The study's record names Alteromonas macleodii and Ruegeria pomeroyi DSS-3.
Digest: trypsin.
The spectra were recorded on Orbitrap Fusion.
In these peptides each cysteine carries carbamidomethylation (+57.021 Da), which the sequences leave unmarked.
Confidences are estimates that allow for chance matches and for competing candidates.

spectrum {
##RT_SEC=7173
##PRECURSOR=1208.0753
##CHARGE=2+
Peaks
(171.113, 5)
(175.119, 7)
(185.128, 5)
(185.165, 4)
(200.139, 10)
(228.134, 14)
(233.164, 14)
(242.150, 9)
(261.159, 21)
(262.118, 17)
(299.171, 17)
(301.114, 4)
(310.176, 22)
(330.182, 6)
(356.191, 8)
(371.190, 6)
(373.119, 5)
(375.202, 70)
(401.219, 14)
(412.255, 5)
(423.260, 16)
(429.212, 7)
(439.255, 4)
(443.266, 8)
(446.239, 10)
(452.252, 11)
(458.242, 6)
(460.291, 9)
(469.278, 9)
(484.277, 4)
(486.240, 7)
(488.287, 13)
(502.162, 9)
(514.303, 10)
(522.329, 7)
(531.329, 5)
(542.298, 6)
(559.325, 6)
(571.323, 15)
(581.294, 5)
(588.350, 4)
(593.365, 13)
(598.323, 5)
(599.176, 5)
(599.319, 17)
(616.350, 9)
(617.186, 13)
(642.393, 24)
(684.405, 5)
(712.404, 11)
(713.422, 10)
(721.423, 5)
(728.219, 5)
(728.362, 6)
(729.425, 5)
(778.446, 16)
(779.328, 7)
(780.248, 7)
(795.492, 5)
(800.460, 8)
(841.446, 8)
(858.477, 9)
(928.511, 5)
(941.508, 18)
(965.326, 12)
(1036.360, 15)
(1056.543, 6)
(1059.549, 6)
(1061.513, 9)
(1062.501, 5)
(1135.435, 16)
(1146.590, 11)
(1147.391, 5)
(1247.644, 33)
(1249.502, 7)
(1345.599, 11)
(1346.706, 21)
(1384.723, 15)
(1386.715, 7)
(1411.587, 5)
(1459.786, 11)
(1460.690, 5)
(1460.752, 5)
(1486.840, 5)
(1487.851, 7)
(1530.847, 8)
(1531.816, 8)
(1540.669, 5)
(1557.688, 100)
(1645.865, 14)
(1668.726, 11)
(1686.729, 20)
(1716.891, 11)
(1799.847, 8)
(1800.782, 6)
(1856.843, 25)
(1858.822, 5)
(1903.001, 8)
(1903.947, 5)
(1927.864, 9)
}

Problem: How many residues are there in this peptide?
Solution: 21 residues long.

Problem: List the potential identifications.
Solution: LFNLAGLEPDCEDYGQAVIYK - confident

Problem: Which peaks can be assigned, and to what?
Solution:
mz,ion
171.113,internal-GL
185.128,internal-LA
200.139,internal-NL-CO
228.134,internal-NL
233.164,a2
242.150,internal-LAG
261.159,b2
262.118,internal-FN
299.171,internal-NLA
310.176,y2
356.191,internal-NLAG
371.190,internal-AGLE
373.119,internal-PDC
375.202,b3
412.255,internal-QAVI
423.260,y3
446.239,internal-FNLA
460.291,a4
488.287,b4
502.162,internal-EPDC
522.329,y4
531.329,a5
542.298,b5-NH3
559.325,b5
588.350,a6
593.365,y5
599.319,b6-NH3
616.350,b6
617.186,internal-PDCED
712.404,b7-NH3
721.423,y6
729.425,b7
778.446,y7
780.248,internal-PDCEDY
841.446,b8-NH3
858.477,b8
941.508,y8
1056.543,y9
1345.599,y11
1540.669,y13-NH3
1557.688,y13
1668.726,y14-H2O
1686.729,y14
1856.843,y16
1927.864,y17

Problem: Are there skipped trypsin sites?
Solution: It has none.

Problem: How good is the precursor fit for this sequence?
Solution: Against the calculated m/z of 1208.0805, the error is -4.3 ppm.